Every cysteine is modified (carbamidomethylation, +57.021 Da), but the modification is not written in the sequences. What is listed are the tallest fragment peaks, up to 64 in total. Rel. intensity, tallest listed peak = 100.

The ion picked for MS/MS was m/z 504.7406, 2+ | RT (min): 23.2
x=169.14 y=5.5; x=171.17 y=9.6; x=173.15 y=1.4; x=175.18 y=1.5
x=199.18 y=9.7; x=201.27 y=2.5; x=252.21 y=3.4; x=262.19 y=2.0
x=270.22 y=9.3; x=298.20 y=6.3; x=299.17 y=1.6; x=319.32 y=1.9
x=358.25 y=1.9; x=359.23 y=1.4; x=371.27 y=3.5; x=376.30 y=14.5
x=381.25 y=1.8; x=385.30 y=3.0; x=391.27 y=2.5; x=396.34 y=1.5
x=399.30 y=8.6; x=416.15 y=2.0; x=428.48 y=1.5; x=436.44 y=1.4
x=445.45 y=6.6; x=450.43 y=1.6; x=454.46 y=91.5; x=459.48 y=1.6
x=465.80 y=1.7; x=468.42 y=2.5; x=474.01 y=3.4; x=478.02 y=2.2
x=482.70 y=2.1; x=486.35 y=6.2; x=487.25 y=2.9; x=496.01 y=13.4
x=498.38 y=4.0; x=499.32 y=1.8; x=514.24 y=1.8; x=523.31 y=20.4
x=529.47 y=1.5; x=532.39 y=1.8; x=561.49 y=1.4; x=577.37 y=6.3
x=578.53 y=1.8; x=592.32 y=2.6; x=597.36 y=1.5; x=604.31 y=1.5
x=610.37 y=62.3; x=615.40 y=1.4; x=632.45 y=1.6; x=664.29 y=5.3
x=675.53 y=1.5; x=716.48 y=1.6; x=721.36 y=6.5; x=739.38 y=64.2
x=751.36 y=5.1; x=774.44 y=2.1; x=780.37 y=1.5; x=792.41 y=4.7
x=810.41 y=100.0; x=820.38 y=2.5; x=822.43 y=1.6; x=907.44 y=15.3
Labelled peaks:
  376.30 y4+
  523.31 y5+
  262.19 y5++
  610.37 y6+
  739.38 y7+
  810.41 y8+
  907.44 y9+
  454.46 y9++
  199.18 b2+
  270.22 b3+
  399.30 b4+
  486.35 b5+
  592.32 y6-H2O+
  721.36 y7-H2O+
  792.41 y8-H2O+
  252.21 b3-H2O+
  468.42 b5-H2O+
  171.17 a2+
  371.27 a4+
  496.01 parent-H2O++
Best match: TPAESFGSGR
Estimated probability: 99%
Other candidates: none close
Mods: none; Theoretical neutral mass: 1007.4672 Da; Share of listed intensity explained: 81%; Order not shown by the fragments: G7-R10

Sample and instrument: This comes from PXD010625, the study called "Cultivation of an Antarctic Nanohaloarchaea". Sample conditions: run type: fraction series; organism: Candidatus Nanohaloarchaeum antarcticus with Halorubrum lacusprofundi (enrichment co-culture); material: cells (whole cell protein extract); extract: SDS-PAGE gel slice, in-gel trypsin digest; fraction: gel slice below 52 kDa. Protease used: trypsin. The spectra were recorded on Orbitrap Fusion Lumos. Low-resolution MS/MS; allow 0.5 m/z on fragment masses.